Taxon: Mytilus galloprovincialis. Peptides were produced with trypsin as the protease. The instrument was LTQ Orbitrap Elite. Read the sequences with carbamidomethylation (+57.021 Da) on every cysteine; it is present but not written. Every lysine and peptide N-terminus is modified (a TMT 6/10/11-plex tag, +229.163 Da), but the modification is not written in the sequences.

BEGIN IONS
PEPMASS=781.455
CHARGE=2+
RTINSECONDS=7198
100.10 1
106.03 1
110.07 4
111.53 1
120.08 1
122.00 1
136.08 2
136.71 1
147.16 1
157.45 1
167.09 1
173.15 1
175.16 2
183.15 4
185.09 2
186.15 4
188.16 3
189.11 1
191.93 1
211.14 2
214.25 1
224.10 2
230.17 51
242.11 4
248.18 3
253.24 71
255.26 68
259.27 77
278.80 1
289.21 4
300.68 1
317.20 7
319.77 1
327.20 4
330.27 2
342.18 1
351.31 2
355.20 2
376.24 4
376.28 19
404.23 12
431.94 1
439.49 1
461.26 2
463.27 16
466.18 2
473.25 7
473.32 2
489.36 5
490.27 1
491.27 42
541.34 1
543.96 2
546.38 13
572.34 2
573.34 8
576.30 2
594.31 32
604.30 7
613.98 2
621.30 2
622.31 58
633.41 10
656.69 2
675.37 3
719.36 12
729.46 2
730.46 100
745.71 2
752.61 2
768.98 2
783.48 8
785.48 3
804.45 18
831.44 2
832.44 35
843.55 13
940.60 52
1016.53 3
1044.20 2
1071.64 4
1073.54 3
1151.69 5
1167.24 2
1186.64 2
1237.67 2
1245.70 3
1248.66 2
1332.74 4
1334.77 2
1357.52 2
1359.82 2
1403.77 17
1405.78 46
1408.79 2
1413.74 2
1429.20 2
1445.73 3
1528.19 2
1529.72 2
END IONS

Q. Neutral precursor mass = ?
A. The neutral mass is 1560.895 Da, from (m/z − 1.00728) × 2.

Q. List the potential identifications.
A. SSSMPLPSGLK 99%

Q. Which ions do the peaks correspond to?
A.
* 183.15 = int. PL-CO
* 185.09 = int. PS
* 211.14 = int. PL
* 224.10 = int. PSG-H2O
* 230.17 = intact tag
* 242.11 = int. PSG
* 289.21 = a1
* 317.20 = b1
* 342.18 = int. MPL
* 355.20 = int. LPSG
* 376.24 = a2
* 376.28 = y1
* 404.23 = b2
* 463.27 = a3
* 473.25 = b3-H2O
* 489.36 = y2
* 491.27 = b3
* 546.38 = y3
* 594.31 = a4
* 604.30 = b4-H2O
* 622.31 = b4
* 633.41 = y4
* 719.36 = b5
* 730.46 = y5
* 804.45 = a6
* 832.44 = b6
* 843.55 = y6
* 940.60 = y7
* 1016.53 = b8
* 1071.64 = y8
* 1073.54 = b9
* 1186.64 = b10
* 1245.70 = y10